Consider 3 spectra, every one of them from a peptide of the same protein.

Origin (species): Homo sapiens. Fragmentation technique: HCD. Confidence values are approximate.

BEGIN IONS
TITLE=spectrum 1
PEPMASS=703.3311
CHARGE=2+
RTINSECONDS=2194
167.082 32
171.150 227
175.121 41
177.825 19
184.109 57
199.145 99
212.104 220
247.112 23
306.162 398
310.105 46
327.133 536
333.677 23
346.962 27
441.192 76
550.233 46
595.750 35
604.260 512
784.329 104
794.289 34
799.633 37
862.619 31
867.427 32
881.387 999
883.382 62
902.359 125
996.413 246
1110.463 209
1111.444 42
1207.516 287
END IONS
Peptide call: VVPNDPSFEDMR (99%)
Fragment ions:
m/z 171.150: a2
m/z 175.121: y1
m/z 184.109: int(PN-CO)
m/z 199.145: b2
m/z 212.104: int(PN)
m/z 306.162: y2
m/z 327.133: int(PND)
m/z 441.192: y7^2+
m/z 550.233: y4
m/z 595.750: y10-NH3^2+
m/z 604.260: y10^2+
m/z 784.329: y6
m/z 881.387: y7
m/z 996.413: y8
m/z 1110.463: y9
m/z 1207.516: y10

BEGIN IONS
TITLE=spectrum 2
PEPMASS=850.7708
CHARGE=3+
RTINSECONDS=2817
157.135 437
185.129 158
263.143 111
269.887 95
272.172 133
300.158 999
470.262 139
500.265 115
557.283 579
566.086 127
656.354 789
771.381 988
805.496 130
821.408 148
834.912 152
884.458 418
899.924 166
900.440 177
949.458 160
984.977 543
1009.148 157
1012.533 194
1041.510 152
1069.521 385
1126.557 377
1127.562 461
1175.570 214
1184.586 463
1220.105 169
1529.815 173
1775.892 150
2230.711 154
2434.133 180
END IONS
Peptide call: IADLGLAVMHSQSTNQLDVGNNPR (99%)
Fragment ions:
m/z 157.135: a2
m/z 185.129: b2
m/z 272.172: y2
m/z 300.158: b3
m/z 470.262: b5
m/z 500.265: y4
m/z 557.283: y5
m/z 656.354: y6
m/z 771.381: y7
m/z 884.458: y8
m/z 1012.533: y9
m/z 1069.521: y20^2+
m/z 1126.557: y10
m/z 1127.562: y10 isotope

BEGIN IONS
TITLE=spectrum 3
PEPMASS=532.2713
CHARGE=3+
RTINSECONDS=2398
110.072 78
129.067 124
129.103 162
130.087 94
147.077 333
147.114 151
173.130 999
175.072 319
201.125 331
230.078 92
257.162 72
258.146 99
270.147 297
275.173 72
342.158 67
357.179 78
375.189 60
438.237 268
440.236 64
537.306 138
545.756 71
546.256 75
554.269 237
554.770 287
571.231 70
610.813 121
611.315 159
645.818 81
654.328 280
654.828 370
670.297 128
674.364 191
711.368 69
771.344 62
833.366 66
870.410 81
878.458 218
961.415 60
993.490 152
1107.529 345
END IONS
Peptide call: SSLSINDGFHVYQK (99%)
Fragment ions:
m/z 110.072: imm(H)
m/z 129.103: y1-H2O
m/z 130.087: y1-NH3
m/z 147.077: a2
m/z 147.114: y1
m/z 173.130: int(SL-CO)
m/z 175.072: b2
m/z 201.125: int(SL)
m/z 230.078: int(ND)
m/z 257.162: y2-H2O
m/z 258.146: y2-NH3
m/z 270.147: b3-H2O
m/z 275.173: y2
m/z 342.158: int(GFH)
m/z 357.179: b4-H2O
m/z 375.189: b4
m/z 438.237: y3
m/z 537.306: y4
m/z 545.756: y9-NH3^2+
m/z 546.256: y9-NH3^2+ isotope
m/z 554.269: y9^2+
m/z 554.770: y9^2+ isotope
m/z 610.813: y10^2+
m/z 611.315: y10^2+ isotope
m/z 645.818: y11-NH3^2+
m/z 654.328: y11^2+
m/z 654.828: y11^2+ isotope
m/z 674.364: y5
m/z 878.458: y7
m/z 993.490: y8
m/z 1107.529: y9

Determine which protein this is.
Activin receptor type-1 (ACVR1, Q04771).

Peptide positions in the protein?
SSLSINDGFHVYQK (55-68), IADLGLAVMHSQSTNQLDVGNNPR (352-375), VVPNDPSFEDMR (434-445).

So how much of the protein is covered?
50/509 residues (10%).